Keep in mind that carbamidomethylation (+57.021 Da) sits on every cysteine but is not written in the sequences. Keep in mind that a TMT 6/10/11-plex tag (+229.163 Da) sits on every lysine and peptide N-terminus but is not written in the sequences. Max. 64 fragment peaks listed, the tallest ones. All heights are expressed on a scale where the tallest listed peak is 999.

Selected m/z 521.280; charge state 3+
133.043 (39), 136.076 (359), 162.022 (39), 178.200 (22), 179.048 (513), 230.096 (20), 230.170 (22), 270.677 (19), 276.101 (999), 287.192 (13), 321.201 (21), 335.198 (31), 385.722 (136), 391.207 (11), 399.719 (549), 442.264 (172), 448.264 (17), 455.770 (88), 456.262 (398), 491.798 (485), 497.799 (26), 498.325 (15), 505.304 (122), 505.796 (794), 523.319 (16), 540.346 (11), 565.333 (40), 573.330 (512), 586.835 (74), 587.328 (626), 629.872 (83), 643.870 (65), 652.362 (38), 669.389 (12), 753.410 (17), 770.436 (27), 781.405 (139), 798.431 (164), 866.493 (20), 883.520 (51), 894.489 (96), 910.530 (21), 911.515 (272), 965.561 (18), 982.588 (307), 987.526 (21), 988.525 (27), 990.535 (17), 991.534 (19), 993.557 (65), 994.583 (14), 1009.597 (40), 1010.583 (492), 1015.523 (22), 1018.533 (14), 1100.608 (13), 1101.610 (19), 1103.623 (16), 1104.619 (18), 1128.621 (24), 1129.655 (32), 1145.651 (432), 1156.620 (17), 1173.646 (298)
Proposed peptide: GPREEIVYLPC
Confidence in the match: 99%
Theoretical neutral mass: 1560.8173 Da; Backbone bonds with an ion: 9 of 10; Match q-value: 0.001; Order not shown by the fragments: P2-R3
Peak annotations:
276.101 → y2
505.796 → b7^2
587.328 → b8^2
399.719 → b5^2
179.048 → y1
1010.583 → b7
1145.651 → a8
456.262 → b6^2
136.076 → immonium Y
982.588 → a7
1173.646 → b8
911.515 → b6
798.431 → b5
781.405 → b5-17
894.489 → b6-17
993.557 → b7-17
643.870 → b9^2
883.520 → a6
133.043 → immonium C(cam)
652.362 → b4-17
335.198 → b4^2
770.436 → a5
230.170 → intact tag
270.677 → b3^2
1156.620 → b8-17
523.319 → b3-17
287.192 → b1
669.389 → b4
391.207 → b5-17^2
540.346 → b3

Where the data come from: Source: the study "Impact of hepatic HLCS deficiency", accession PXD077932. Sample organism: Mus musculus. Sample conditions: run type: fraction series; material: liver; genotype: Hlcs floxed; time: 24 h fasted; tmt mix: eGFP-injected control and iCre-injected Hlcs liver knockout; fraction: 18. Peptides were produced with trypsin as the protease. MS/MS on Orbitrap Fusion Lumos, fragmentation by HCD.